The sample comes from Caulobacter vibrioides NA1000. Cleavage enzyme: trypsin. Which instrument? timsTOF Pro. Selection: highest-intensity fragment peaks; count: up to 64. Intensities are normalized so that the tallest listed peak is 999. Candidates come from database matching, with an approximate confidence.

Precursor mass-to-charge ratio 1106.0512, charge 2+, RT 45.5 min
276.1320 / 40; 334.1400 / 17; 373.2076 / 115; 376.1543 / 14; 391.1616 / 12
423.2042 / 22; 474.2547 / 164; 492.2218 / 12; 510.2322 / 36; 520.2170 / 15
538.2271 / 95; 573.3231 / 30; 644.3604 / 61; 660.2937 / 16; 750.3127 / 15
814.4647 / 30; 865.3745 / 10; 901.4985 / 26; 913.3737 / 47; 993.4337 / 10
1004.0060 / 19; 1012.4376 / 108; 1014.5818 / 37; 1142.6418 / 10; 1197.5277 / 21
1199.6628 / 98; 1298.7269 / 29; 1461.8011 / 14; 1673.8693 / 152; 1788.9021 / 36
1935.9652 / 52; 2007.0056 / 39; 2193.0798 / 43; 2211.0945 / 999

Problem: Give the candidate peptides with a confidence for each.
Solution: GFAFDPDYVGQLSGLAVTPEK
Assignment confidence: 99%

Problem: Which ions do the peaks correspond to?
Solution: 2211.0945 is precursor | 474.2547 is y4 | 1673.8693 is y16 | 373.2076 is y3 | 1012.4376 is b9 | 1199.6628 is y12 | 538.2271 is b5 | 644.3604 is y6 | 1935.9652 is b19 | 913.3737 is b8 | 276.1320 is b3 | 2007.0056 is y19 | 1014.5818 is y10 | 1788.9021 is y17 | 510.2322 is a5 | 573.3231 is y5 | 814.4647 is y8 | 1298.7269 is y13 | 901.4985 is y9 | 423.2042 is b4 | 1197.5277 is b11 | 1004.0060 is y19(2+) | 334.1400 is int AFD | 660.2937 is int PDYVGQ | 750.3127 is b7 | 520.2170 is b5-H2O | 1461.8011 is y14 | 1142.6418 is y11

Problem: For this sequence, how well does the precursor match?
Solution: The m/z calculates to 1106.0521, so the error is -0.8 ppm.

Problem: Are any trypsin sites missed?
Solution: Zero missed sites.

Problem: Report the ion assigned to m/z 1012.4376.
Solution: The ion observed at m/z 1012.4376 is b9. It represents the first 9 residues (GFAFDPDYV), charge 1+.